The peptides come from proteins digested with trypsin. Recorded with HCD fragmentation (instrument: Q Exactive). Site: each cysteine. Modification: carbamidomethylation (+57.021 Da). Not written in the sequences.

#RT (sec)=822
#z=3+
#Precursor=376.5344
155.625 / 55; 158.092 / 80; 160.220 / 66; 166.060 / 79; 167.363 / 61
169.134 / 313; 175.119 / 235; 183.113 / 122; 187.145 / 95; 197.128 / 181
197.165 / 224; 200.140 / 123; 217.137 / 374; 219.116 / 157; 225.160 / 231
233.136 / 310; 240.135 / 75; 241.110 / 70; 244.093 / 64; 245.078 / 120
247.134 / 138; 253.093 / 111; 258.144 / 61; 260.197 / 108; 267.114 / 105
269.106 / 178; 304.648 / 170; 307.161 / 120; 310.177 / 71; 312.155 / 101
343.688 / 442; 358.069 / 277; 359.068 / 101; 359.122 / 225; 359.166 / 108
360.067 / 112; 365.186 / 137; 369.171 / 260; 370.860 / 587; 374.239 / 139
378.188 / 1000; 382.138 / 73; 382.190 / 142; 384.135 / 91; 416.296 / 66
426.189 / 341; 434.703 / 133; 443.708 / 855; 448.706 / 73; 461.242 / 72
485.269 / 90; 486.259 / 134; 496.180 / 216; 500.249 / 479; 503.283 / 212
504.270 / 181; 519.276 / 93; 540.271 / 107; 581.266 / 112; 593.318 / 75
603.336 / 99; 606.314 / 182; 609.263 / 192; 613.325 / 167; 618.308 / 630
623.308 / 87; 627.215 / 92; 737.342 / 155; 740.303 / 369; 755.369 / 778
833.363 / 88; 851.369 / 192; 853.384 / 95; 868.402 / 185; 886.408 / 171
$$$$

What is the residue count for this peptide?
The peptide has 9 residues.

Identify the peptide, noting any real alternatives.
KIMHDENIK
Match probability: 0.99

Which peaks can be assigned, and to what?
225.160  b2-NH3
241.110  internal MH-CO
244.093  internal EN
245.078  internal DE
247.134  b4-NH3++
253.093  internal HD
260.197  y2
269.106  internal MH
304.648  b5-NH3++
359.122  internal DEN
369.171  b6-NH3++
370.860  parent-NH3+++
374.239  y3
378.188  y6++
382.138  internal HDE
382.190  internal IMH
384.135  internal MHD
426.189  b7-NH3++
434.703  b7++
443.708  y7++
485.269  y4-H2O
486.259  y4-NH3
496.180  internal HDEN
500.249  y8++
503.283  y4
618.308  y5
755.369  y6
851.369  b7-NH3
868.402  b7
886.408  y7

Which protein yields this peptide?
Aspartate-semialdehyde dehydrogenase (asd, O67716), residues 223 to 231.

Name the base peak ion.
You are looking at y6++ at m/z 378.188, which corresponds to the last 6 residues (HDENIK), charge 2+.

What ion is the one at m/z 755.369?
The signal at m/z 755.369 is annotated y6: the last 6 residues (HDENIK), charge 1+.